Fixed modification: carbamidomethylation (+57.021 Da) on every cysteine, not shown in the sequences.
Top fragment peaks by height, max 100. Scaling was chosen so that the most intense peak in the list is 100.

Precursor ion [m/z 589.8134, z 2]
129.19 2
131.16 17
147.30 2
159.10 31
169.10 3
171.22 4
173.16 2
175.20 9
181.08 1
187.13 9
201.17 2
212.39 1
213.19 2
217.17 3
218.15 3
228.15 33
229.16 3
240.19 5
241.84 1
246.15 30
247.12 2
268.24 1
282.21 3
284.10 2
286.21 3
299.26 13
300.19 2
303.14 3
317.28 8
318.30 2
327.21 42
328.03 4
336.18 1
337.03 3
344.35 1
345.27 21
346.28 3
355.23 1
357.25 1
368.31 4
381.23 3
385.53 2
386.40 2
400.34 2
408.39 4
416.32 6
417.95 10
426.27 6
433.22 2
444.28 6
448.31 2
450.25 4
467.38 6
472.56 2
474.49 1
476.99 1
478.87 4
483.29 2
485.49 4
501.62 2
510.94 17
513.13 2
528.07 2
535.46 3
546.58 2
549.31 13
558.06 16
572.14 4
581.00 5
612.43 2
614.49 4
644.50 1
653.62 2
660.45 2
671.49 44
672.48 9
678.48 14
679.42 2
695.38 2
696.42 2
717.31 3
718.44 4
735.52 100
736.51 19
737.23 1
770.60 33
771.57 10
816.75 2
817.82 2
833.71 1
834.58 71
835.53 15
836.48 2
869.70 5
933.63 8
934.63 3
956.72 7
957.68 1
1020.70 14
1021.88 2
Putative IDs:
1. SASVVGEVM[Oxidation]KR (0.99)
PTMs: oxidation on M9 | Monoisotopic mass: 1177.6125 Da | Protein match: DNA gyrase subunit A (gyrA, Q9RT53) | Protein positions: 62-72
Explained peaks: 735.52: y6; 834.58: y7; 327.21: b4-H2O; 228.15: b3-H2O; 159.10: b2; 246.15: b3; 345.27: b4; 736.51: y6+i; 131.16: a2; 510.94: y9^2; 835.53: y7+i; 1020.70: y9; 678.48: y5; 549.31: y4; 417.95: y7^2; 175.20: y1; 933.63: y8; 317.28: a4; 426.27: b5-H2O; 416.32: a5; 467.38: y8^2; 444.28: b5; 581.00: p-H2O^2; 368.31: y6^2; 718.44: y6-NH3; 450.25: y3; 286.21: y2-NH3; 934.63: y8+i; 1021.88: y9+i; 679.42: y5+i

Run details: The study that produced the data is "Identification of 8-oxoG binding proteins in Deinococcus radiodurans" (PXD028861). Sample from Deinococcus radiodurans R1 = ATCC 13939 = DSM 20539. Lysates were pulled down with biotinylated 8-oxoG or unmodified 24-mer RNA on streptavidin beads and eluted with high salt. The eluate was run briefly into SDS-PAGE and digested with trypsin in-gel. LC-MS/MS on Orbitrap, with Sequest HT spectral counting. Conditions of this sample: strain: R1 (ATCC 13939); material: whole-cell lysate; genotype: wild type; treatment: 8-oxoG-modified RNA bait; medium: TGY; time: harvested at OD600 0.8; extract: RNA affinity pull-down eluate. The proteins underwent trypsin digestion. The technique used to fragment the peptides was HCD. Expect fragment mass errors of up to 0.5 m/z.